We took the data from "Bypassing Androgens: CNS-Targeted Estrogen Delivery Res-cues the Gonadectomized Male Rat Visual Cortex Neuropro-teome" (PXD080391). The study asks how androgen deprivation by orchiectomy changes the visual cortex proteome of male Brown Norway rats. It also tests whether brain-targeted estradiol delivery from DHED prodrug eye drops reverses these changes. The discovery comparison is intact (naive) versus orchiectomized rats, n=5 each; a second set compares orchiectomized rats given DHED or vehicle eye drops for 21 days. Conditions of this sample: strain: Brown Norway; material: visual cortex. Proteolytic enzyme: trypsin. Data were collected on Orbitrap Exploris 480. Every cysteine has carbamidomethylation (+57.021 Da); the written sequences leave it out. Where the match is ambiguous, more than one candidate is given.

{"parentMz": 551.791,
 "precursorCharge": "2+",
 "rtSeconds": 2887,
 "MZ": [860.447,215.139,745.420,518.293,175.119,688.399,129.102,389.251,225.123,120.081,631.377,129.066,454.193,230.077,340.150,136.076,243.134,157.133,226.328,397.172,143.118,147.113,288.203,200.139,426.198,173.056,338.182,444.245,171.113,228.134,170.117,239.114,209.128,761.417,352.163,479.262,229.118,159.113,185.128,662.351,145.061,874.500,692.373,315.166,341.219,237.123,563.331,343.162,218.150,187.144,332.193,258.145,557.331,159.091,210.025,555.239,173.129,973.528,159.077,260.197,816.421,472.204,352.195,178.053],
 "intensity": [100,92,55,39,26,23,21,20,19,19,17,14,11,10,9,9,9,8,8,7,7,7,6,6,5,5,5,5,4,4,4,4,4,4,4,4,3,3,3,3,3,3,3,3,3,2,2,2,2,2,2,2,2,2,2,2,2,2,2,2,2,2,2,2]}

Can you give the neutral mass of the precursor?
Subtract 1.00728 from the m/z and multiply the result by 2: 1101.567 Da.

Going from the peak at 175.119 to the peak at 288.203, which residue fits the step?
The interval measures 113.084 and matches leucine or isoleucine (L/I), residue mass 113.084.

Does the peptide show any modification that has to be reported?
No, none to report.

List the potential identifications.
EIDGGLETIR
ID confidence: firm
Not ruled out: n/a

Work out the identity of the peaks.
int GL-CO: 143.118
int DG-CO: 145.061
int GL: 171.113
int DG: 173.056
y1: 175.119
a2: 215.139
b2-H2O: 225.123
int GGL: 228.134
int ID: 229.118
int DGG: 230.077
b2: 243.134
y2: 288.203
b3-H2O: 340.150
int IDGG: 343.162
y3: 389.251
b4-H2O: 397.172
b5-H2O: 454.193
b5: 472.204
y4: 518.293
y5: 631.377
y6: 688.399
y7: 745.420
y8: 860.447
y9: 973.528

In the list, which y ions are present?
y1, y2, y3, y4, y5, y6, y7, y8 and y9.